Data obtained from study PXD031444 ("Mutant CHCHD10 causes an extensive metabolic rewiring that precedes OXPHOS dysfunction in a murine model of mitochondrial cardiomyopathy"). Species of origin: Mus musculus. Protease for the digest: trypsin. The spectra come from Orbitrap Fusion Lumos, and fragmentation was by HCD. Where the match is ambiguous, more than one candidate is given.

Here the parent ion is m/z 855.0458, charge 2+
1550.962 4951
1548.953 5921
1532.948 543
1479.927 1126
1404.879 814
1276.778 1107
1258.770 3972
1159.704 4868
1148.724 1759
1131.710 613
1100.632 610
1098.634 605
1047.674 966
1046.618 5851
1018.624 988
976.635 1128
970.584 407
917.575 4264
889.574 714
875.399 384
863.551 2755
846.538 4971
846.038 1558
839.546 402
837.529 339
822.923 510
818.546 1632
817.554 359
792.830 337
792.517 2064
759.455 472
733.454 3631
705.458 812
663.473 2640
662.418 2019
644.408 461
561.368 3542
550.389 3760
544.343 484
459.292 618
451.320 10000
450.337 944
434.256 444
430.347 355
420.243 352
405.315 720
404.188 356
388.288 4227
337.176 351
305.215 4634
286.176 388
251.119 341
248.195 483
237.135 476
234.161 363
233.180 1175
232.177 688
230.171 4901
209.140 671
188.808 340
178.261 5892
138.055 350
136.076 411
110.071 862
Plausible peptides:
- K(tmtpro)QTALAELVK(tmtpro), probability 0.98
Elemental formula: C65[13C]14H139N15[15N]4O21
Mass error: +1.5 ppm
Explained intensity: 64%
Bond coverage: 9 of 9
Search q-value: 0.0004
Protein match: Albumin (Alb, P07724)
Protein positions: 549-558
Species: Mus musculus
Observed mass: 1708.077 Da
Order not shown by the fragments: none
Peaks accounted for: y1 at 451.32 | b7 at 1046.62 | b5 at 846.54 | b8 at 1159.70 | tag ion at 305.22 | b6 at 917.58 | b9 at 1258.77 | y2 at 550.39 | b4 at 733.45 | b2 at 561.37 | y5 at 863.55 | y3 at 663.47 | y4 at 792.52 | b3 at 662.42 | y8 at 1148.72 | a5 at 818.55 | prec-H2O²⁺ at 846.04 | y6 at 976.64 | y9 at 1276.78 | a7 at 1018.62 | y7 at 1047.67 | a4 at 705.46 | a1 at 405.32 | a6 at 889.57 | b6²⁺ at 459.29 | a8 at 1131.71 | b2-NH3 at 544.34 | b3-H2O at 644.41 | internal TAL at 286.18